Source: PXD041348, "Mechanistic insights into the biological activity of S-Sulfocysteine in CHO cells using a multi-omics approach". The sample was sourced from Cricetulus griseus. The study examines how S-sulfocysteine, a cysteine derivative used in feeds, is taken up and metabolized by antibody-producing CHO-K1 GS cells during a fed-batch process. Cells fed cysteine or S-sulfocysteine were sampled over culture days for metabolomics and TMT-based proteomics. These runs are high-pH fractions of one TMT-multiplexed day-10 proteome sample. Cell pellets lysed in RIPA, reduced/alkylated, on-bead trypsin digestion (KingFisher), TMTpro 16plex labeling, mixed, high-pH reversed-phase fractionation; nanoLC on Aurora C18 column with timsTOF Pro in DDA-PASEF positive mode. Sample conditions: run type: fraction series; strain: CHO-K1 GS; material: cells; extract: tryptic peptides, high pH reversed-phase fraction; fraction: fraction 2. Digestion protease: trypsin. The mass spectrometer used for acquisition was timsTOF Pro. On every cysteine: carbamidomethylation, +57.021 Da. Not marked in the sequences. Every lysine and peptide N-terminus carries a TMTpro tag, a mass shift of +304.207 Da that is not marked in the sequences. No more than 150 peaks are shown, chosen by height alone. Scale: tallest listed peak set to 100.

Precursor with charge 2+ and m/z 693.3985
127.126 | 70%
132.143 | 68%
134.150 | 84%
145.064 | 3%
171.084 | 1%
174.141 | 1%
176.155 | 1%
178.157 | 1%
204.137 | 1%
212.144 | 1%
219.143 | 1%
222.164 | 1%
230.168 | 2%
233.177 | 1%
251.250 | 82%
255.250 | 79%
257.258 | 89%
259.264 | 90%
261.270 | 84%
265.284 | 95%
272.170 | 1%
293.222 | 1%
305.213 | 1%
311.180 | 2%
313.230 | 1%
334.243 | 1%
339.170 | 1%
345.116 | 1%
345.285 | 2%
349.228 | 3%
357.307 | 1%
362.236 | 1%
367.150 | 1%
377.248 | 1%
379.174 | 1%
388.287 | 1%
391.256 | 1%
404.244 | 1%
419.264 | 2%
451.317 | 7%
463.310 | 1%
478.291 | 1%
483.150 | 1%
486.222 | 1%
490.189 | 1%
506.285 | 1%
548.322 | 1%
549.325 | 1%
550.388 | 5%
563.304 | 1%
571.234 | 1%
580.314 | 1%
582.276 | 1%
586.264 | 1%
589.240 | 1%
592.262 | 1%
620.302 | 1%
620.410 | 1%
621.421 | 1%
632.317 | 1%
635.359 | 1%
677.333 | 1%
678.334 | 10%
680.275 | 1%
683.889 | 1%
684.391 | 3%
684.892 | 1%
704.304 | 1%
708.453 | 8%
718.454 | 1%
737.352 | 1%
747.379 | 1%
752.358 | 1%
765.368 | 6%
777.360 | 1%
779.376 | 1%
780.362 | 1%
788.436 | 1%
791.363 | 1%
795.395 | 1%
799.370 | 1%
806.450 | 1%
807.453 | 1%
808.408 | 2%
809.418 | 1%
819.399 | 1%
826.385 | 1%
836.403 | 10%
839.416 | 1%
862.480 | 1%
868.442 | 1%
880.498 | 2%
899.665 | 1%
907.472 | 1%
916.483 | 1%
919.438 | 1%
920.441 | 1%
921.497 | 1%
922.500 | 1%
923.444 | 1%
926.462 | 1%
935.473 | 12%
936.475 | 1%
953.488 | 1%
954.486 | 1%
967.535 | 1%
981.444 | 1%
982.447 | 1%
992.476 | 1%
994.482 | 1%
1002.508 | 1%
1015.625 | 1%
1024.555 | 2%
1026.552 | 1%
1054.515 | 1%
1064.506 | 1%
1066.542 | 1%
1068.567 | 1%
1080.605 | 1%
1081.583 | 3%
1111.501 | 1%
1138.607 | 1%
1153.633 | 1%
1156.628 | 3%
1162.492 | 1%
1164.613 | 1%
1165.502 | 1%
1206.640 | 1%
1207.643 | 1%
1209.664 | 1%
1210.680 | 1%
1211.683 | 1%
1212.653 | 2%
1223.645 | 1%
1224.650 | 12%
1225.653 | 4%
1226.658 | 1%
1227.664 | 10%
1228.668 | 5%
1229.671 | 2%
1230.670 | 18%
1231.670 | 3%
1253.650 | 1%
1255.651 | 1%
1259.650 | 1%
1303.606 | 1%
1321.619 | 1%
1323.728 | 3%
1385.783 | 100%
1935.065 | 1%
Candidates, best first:
  GGSGDSAVK: probable
Mods: only the fixed ones
Monoisotopic mass: 1384.7807 Da
Precursor mass error: +1.2 ppm
Intensity explained: 38%
Cleavages seen: 8 of 8
Source protein: Eukaryotic translation initiation factor 3 subunit H (Eif3h, A0A9J7GKU3)
Organism: Cricetulus griseus
Order taken from the database: none
Peak annotations: 451.317 y1, 550.388 y2, 621.421 y3, 708.453 y4, 880.498 y6, 967.535 y7, 1024.555 y8, 362.236 b1, 506.285 b3, 563.304 b4, 678.334 b5, 765.368 b6, 836.403 b7, 935.473 b8, 806.450 y5-NH3, 862.480 y6-H2O, 334.243 a1, 391.256 a2, 478.291 a3, 808.408 a7, 907.472 a8, 684.391 p-H2O^2, 1385.783 p, 305.213 intact tag, 127.126 reporter ion, 132.143 reporter ion, 134.150 reporter ion, 684.892 p-H2O^2 M+1, 807.453 y5-NH3 M+1, 809.418 a7 M+1, 936.475 b8 M+1